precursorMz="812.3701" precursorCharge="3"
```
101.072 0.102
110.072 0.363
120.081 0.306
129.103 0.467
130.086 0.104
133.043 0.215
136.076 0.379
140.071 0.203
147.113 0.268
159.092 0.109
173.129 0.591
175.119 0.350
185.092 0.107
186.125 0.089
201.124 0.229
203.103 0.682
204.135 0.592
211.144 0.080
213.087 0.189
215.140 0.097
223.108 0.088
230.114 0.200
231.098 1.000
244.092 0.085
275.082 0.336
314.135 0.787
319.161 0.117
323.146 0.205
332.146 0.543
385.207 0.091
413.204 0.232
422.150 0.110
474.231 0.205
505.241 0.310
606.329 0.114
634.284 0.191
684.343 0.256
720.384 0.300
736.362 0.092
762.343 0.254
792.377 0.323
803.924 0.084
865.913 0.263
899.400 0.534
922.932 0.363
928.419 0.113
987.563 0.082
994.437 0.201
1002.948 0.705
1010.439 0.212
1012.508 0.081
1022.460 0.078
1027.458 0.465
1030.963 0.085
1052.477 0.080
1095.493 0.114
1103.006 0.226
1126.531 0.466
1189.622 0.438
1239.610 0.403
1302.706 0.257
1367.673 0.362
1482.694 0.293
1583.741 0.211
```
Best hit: TQ(deam)TVC(cam)NFTDGALVQHQEWDGK
Probability: 0.99
Lower-ranked matches: none close
Modified residues: deamidation on Q2 and carbamidomethylation on C5; Order not shown by the fragments: T1-Q2, G10-A11
Ions assigned:
- imm(Q), 101.07
- imm(H), 110.07
- imm(F), 120.08
- y1-H2O, 129.10
- y1-NH3, 130.09
- imm(C(cam)), 133.04
- y1, 147.11
- imm(W), 159.09
- int(TV-CO), 173.13
- y2-H2O, 186.13
- int(TV), 201.12
- a2, 203.10
- y2, 204.14
- b2-H2O, 213.09
- b2, 231.10
- int(DGA), 244.09
- int(C(cam)N), 275.08
- b3-H2O, 314.14
- y3, 319.16
- b3, 332.15
- b4-H2O, 413.20
- int(C(cam)NF), 422.15
- y4, 505.24
- y5, 634.28
- y12 2+, 684.34
- y6, 762.34
- y14 2+, 792.38
- y15 2+, 865.91
- y7, 899.40
- y16 2+, 922.93
- y17-NH3 2+, 994.44
- y17 2+, 1002.95
- y8-NH3, 1010.44
- y8, 1027.46
- y18 2+, 1052.48
- y19 2+, 1103.01
- y9, 1126.53
- y10, 1239.61
- y12, 1367.67
- y13, 1482.69
- y14, 1583.74

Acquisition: Source organism: Homo sapiens. Sample details: material: stimulated saliva; extract: LysC and trypsin digest; method: nano-LC C18 reversed phase, Q Exactive HF, top12 DDA HCD. Cleaved with trypsin. Fragmentation was done with HCD.